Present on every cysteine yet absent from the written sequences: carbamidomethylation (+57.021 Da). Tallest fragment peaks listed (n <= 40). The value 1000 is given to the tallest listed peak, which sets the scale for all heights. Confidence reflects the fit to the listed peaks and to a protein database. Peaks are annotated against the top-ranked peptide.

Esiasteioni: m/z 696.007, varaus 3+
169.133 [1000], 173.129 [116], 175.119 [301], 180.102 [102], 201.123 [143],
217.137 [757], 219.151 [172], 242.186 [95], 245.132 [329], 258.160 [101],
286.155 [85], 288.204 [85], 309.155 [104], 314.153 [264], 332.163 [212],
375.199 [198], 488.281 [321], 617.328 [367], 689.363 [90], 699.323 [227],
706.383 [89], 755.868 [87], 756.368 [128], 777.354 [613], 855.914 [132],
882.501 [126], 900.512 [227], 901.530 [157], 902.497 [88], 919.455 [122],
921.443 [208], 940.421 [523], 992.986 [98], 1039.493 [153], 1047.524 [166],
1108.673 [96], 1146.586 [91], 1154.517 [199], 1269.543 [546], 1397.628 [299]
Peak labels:
173.129 → internal-SL-CO
175.119 → y1
201.123 → internal-SL
217.137 → a2
242.186 → internal-LK
245.132 → b2
286.155 → y2-H2O
314.153 → internal-MSL-H2O
332.163 → internal-MSL
375.199 → y3
488.281 → y4
617.328 → y5
689.363 → b6
699.323 → y11++
755.868 → y12++
756.368 → y12++ M+1
777.354 → y6
855.914 → y14++
921.443 → y15++
940.421 → y7
1039.493 → y8
1047.524 → b9
1146.586 → b10
1154.517 → y9
1269.543 → y10
1397.628 → y11
Best candidate: LMMSLLKDDVYCELAER
ID confidence: 99%
Mods: only the fixed ones
Monoisotopic mass: 2084.9945 Da
Matched intensity: 72%
Protein match: Coiled-coil domain-containing protein 80 (CCDC80, Q76M96)
Order not shown by the fragments: L1-M2, S4-L5, A15-E16

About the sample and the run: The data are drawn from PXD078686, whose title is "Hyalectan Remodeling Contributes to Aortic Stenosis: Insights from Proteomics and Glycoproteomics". Source organism: Homo sapiens. Sample details: material: aortic valve leaflet; extract: 4 M guanidine hydrochloride extract (core matrisome), deglycosylated. Enzyme: trypsin. MS2 spectra: HCD, acquired on Q Exactive HF.